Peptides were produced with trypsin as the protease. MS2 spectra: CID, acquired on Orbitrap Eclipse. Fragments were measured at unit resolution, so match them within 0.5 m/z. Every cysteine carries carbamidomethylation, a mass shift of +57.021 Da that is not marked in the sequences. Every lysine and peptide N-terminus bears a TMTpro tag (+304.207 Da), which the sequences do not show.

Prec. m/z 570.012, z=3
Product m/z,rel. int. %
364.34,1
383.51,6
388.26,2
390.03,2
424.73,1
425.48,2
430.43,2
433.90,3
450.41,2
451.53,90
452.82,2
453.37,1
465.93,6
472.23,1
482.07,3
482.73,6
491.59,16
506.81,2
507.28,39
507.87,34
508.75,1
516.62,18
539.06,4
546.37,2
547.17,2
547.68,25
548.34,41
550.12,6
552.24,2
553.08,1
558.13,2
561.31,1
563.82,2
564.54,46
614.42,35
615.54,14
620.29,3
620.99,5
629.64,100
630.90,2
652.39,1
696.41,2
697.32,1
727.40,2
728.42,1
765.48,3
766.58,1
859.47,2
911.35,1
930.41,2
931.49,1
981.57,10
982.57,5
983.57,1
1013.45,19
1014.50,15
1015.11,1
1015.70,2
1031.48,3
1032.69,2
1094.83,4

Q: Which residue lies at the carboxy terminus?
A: The residue is lysine (K).

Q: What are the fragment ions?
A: 451.53 (y1 +K), 564.54 (y2 +L), 430.43 (b4²⁺), 465.93 (b5²⁺ +A), 1031.48 (b6 +T), 516.62 (b6²⁺), 629.64 (b8²⁺ +LL), 1013.45 (b6-H2O), 507.28 (y6²⁺ or b6-H2O²⁺), 1014.50 (b6-H2O isotope)

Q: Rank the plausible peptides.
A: LDYYATLLK (confidence 99%)

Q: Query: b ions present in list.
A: b4, b5, b6 and b8.

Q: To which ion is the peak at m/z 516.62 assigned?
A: m/z 516.62 corresponds to b6²⁺, i.e. the first 6 residues (LDYYAT), charge 2+.

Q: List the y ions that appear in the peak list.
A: y1 and y2.